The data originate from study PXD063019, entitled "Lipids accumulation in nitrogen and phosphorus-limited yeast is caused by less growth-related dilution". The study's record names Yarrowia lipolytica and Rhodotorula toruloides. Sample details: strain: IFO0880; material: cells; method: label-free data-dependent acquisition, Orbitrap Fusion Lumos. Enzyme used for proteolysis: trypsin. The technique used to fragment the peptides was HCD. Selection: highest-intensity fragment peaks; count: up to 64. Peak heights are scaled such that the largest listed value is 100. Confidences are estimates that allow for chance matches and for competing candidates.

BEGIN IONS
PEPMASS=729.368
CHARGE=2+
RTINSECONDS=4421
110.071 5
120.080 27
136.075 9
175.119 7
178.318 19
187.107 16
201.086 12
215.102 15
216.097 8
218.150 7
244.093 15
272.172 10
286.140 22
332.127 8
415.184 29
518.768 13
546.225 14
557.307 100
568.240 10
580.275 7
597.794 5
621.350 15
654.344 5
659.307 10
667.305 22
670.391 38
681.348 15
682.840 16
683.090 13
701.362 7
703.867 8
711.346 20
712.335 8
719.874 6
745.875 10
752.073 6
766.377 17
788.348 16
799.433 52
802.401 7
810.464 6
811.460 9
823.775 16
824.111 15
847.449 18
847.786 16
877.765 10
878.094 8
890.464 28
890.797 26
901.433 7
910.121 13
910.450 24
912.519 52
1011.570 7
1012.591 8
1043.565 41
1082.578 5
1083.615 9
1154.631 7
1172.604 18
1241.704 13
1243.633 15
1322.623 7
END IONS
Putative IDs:
#1 DVAEMLEIPSTPR (almost certain, 99%)
Modifications: none; Molecular formula: C62H104N16O22S; Calculated mass: 1456.7232 Da; Explained intensity: 47%; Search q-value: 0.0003; Measured neutral mass: 1456.721 Da; Order not fixed by the main ion series: D1-V2, P9-T11
Marked peaks: 175.12 [y1] | 187.11 [a2] | 201.09 [AE internal] | 215.10 [b2] | 272.17 [y2] | 286.14 [b3] | 332.13 [AEM internal] | 415.18 [b4] | 546.23 [b5] | 557.31 [y5] | 659.31 [b6] | 670.39 [y6] | 788.35 [b7] | 799.43 [y7] | 901.43 [b8] | 912.52 [y8] | 1043.57 [y9] | 1172.60 [y10] | 1243.63 [y11]